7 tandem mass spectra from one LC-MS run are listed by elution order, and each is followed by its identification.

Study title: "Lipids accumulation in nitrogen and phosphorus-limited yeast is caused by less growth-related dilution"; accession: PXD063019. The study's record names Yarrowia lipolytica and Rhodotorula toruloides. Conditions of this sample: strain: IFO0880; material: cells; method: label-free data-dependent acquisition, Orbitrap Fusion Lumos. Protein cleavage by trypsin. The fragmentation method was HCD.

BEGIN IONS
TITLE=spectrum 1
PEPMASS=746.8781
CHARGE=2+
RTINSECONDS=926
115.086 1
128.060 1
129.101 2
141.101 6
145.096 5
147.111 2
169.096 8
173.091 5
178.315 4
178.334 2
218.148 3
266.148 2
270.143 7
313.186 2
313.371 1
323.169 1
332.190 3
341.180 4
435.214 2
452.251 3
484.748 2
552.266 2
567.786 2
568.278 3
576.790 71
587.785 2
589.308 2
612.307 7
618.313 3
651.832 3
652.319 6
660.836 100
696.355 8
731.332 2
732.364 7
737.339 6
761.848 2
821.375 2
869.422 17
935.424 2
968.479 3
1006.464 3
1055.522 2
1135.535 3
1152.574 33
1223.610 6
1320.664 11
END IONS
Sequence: TAPAPSVHNTNANAK (near certain)
Marked peaks:
ion	m/z
y1-H2O	129.101
int(AP-CO)	141.101
a2	145.096
y1	147.111
int(AP)	169.096
b2	173.091
y2	218.148
int(PAP)	266.148
b3	270.143
a4	313.186
b4-H2O	323.169
y3	332.190
b4	341.180
y8^2	435.214
int(PAPSV)	452.251
y9^2	484.748
y11-H2O^2	567.786
y11-NH3^2	568.278
y11^2	576.790
int(PAPSVH)	589.308
y12^2	612.307
y6	618.313
y13-H2O^2	651.832
y13-NH3^2	652.319
y13^2	660.836
y14^2	696.355
y7	732.364
y8	869.422
y9	968.479
y10	1055.522
y11-NH3	1135.535
y11	1152.574
y12	1223.610
y13	1320.664

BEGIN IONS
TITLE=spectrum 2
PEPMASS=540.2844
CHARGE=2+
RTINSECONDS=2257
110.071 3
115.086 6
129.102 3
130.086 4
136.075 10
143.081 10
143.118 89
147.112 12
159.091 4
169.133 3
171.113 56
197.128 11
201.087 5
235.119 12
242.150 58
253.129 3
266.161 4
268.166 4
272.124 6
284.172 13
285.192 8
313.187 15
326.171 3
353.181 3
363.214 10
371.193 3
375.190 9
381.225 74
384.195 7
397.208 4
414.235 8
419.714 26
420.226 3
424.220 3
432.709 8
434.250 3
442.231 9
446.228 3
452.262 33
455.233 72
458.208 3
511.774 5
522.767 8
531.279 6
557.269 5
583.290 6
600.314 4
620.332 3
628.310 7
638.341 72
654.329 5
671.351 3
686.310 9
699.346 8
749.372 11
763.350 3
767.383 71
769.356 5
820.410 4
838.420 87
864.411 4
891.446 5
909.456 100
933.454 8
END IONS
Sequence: GLAAEWAPHK (near certain)
Marked peaks:
ion	m/z
immonium H	110.071
int(AA-CO)	115.086
y1-H2O	129.102
y1-NH3	130.086
int(AA)	143.081
a2	143.118
y1	147.112
immonium W	159.091
b2	171.113
int(AE)	201.087
int(PH)	235.119
b3	242.150
y2-H2O	266.161
int(AAE)	272.124
y2	284.172
a4	285.192
b4	313.187
y3-H2O	363.214
y6-H2O^2	375.190
y3	381.225
y6^2	384.195
a5	414.235
y7^2	419.714
b5-H2O	424.220
y4-H2O	434.250
b5	442.231
y8-H2O^2	446.228
y4	452.262
y8^2	455.233
y9^2	511.774
parent-H2O^2	531.279
a6	600.314
b6	628.310
y5	638.341
a7	671.351
b7	699.346
y6-H2O	749.372
y6	767.383
y7-H2O	820.410
y7	838.420
y8-H2O	891.446
y8	909.456
b9	933.454

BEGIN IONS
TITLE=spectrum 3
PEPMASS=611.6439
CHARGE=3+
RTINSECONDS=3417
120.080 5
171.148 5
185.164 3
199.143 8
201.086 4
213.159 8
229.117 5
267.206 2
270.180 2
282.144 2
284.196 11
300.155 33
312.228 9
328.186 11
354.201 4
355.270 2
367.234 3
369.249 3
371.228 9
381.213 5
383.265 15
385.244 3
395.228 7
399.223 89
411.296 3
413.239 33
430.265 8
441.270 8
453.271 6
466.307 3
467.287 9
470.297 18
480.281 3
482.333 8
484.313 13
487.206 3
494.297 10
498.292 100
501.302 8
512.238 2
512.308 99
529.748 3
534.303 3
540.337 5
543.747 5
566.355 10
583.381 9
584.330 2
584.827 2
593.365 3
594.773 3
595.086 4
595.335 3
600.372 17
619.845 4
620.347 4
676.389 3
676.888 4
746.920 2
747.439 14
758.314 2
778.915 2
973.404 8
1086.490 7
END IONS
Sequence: SETM(ox)HGVTNLFVAPSVK (very likely)
Marked peaks:
ion	m/z
immonium F	120.080
y4-NH3	413.239
y4	430.265
b9^2	487.206
y5	501.302
b10^2	543.747
y6	600.372
y7	747.439
b7	758.314
b9	973.404
b10	1086.490

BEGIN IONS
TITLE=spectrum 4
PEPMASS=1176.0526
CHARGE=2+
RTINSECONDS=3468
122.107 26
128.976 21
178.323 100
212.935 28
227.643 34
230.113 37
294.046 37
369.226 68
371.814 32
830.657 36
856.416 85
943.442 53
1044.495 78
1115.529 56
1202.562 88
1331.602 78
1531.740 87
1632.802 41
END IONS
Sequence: SAALTGSMTSLESATSPSSSEPPR (very likely)
Marked peaks:
ion	m/z
b3	230.113
y3	369.226
y8	856.416
y9	943.442
y10	1044.495
y11	1115.529
y12	1202.562
y13	1331.602
y15	1531.740

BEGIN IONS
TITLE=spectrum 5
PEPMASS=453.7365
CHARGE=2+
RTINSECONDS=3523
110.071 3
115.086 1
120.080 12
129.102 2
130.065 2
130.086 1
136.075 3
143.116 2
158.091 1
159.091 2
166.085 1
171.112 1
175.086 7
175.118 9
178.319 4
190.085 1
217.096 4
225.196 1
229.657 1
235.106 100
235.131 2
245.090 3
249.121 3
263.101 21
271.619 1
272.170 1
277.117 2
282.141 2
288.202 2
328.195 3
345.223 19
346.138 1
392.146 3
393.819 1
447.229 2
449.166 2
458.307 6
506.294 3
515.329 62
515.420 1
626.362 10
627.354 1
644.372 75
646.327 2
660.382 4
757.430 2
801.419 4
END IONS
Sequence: DFEGLGLR (near certain)
Marked peaks:
ion	m/z
immonium F	120.080
int(GL-CO)	143.116
y1-NH3	158.091
int(GL)	171.112
y1	175.118
y4^2	229.657
a2	235.106
b2-H2O	245.090
int(FE-CO)	249.121
b2	263.101
int(FE)	277.117
y2	288.202
y3-NH3	328.195
y3	345.223
b3	392.146
b4	449.166
y4	458.307
y5	515.329
y6-H2O	626.362
y6	644.372

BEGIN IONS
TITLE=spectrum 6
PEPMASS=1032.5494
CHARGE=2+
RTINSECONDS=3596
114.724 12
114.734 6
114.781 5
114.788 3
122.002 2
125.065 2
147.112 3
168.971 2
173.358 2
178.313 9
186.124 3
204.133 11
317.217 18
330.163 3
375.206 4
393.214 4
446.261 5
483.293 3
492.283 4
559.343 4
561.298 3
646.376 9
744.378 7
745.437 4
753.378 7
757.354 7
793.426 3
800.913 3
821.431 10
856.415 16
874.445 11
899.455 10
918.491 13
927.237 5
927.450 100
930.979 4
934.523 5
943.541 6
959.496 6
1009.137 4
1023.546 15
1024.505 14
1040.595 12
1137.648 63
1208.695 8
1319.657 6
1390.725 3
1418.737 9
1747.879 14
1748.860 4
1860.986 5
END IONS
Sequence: LDRENEVAPPPTVSLELGK (near certain)
Marked peaks:
ion	m/z
y1	147.112
y2-H2O	186.124
y2	204.133
y3	317.217
int(SLE)	330.163
int(PPPT)	393.214
y4	446.261
int(PPPTV)	492.283
y5	559.343
y6	646.376
b14-H2O^2	744.378
y7	745.437
b14^2	753.378
b6	757.354
b15-H2O^2	800.913
b7	856.415
b16^2	874.445
a8	899.455
y17^2	918.491
b8	927.450
b17^2	930.979
y9	943.541
b18^2	959.496
parent-H2O^2	1023.546
b9	1024.505
y10	1040.595
y11	1137.648
y12	1208.695
b12	1319.657
a13	1390.725
b13	1418.737
b16	1747.879
b17	1860.986

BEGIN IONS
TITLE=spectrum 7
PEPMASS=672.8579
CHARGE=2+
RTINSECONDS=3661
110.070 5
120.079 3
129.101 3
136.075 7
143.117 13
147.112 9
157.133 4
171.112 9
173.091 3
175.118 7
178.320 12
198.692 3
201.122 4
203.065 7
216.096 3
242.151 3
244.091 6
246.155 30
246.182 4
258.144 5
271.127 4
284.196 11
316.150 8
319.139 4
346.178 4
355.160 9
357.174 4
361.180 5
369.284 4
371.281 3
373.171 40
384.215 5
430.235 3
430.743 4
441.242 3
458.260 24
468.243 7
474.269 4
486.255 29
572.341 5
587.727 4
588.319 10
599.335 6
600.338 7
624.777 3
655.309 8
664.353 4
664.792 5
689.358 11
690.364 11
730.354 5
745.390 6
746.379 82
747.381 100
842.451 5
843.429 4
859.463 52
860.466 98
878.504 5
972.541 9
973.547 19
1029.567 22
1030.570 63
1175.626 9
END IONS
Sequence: SDIGLIGNTIDAR (near certain)
Marked peaks:
ion	m/z
y1	175.118
b2	203.065
y2	246.155
int(IGL)	284.196
b3	316.150
b4-H2O	355.160
y3	361.180
b4	373.171
y8^2	430.235
a5	458.260
b5-H2O	468.243
y4	474.269
b5	486.255
b6	599.335
parent-NH3^2	664.353
y6	689.358
y7	746.379
y8	859.463
y9	972.541
y10	1029.567